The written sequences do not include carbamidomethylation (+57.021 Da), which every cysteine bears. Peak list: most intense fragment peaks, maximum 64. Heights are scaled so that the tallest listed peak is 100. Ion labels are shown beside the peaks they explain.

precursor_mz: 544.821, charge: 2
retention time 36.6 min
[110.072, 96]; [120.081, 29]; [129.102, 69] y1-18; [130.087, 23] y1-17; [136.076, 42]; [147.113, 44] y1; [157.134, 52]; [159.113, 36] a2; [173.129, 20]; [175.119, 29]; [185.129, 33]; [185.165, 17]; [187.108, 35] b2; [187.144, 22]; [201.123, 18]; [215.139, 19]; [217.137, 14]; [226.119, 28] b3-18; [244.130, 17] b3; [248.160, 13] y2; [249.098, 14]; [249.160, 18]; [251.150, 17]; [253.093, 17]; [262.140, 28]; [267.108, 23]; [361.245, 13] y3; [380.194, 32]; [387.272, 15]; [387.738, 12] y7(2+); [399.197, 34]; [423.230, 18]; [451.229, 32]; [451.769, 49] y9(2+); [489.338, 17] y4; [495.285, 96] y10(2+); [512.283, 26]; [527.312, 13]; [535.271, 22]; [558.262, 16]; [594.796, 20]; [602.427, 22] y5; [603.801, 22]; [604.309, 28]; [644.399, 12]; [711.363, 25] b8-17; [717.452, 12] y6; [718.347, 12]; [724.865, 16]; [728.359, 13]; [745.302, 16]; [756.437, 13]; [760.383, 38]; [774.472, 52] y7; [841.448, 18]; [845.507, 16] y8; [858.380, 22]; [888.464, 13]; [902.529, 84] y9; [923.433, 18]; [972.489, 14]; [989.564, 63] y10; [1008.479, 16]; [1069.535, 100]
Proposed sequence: VSGAGDIKLTK (0.99)
Modifications: none; Theoretical neutral mass: 1087.6237 Da; Cleavages seen: 10 of 10; Precursor neutral mass: 1087.627 Da

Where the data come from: Organism(s): Homo sapiens. These are HCD spectra.